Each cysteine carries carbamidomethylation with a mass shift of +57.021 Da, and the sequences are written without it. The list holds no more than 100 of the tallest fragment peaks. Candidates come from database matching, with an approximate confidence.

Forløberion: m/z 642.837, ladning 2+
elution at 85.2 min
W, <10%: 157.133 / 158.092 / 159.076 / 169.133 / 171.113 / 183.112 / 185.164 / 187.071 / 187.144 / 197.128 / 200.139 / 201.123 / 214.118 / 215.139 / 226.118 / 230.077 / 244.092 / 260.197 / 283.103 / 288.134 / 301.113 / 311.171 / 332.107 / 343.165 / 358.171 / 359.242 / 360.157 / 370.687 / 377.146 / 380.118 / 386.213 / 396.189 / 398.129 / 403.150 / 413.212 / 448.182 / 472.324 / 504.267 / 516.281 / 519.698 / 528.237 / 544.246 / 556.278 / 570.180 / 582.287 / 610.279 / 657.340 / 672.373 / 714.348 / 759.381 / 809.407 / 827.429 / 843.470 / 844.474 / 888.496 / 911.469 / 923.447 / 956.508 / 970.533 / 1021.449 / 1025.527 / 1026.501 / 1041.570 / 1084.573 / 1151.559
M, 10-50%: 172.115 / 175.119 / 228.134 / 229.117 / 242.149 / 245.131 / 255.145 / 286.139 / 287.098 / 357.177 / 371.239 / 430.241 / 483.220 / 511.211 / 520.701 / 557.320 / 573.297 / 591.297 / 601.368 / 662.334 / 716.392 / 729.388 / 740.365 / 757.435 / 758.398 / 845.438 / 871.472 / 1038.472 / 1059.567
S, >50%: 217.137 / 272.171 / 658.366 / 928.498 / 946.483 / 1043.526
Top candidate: AGIDGNVTWVPR
Conf.: 99%
PTMs: none | Theoretical neutral mass: 1283.6622 Da | Matched intensity: 47% | Cleavages seen: 9 of 11 | Protein match: Sporulation related protein (SPO2925, Q5LPC3) | Precursor neutral mass: 1283.659 Da
What each peak is: 158.092 = y1-17, 169.133 = int VP-28, 171.113 = int GI, 175.119 = y1, 183.112 = int VT-18, 197.128 = int VP, 201.123 = int VT, 214.118 = int NV, 229.117 = int ID, 242.149 = b3, 255.145 = y2-17, 272.171 = y2, 286.139 = int GID, 287.098 = int DGN, 288.134 = int TW, 357.177 = b4, 371.239 = y3, 396.189 = b5-18, 511.211 = b6-17, 528.237 = b6, 557.320 = y4, 610.279 = b7-17, 658.366 = y5, 757.435 = y6, 871.472 = y7, 911.469 = y8-17, 928.498 = y8, 1026.501 = y9-17, 1043.526 = y9
Probably mixed in: RADGSGITLVNIGVGPSNAK, charge 3, m/z 642.68; its peaks: 544.246 = b6, 573.297 = y6, 729.388 = y8, 956.508 = y10, 970.533 = b10, 1084.573 = b11

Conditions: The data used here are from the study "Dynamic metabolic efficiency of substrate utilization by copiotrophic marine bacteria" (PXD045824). The study's record names Alteromonas macleodii and Ruegeria pomeroyi DSS-3. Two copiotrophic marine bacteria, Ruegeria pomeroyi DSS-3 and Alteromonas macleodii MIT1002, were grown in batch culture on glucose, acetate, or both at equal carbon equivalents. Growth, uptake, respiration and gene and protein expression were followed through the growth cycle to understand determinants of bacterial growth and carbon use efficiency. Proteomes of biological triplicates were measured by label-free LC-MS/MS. Experimental condition: strain: DSS-3; material: cells; medium: acetate. Digestion was done with trypsin. Spectra were acquired on Orbitrap Fusion.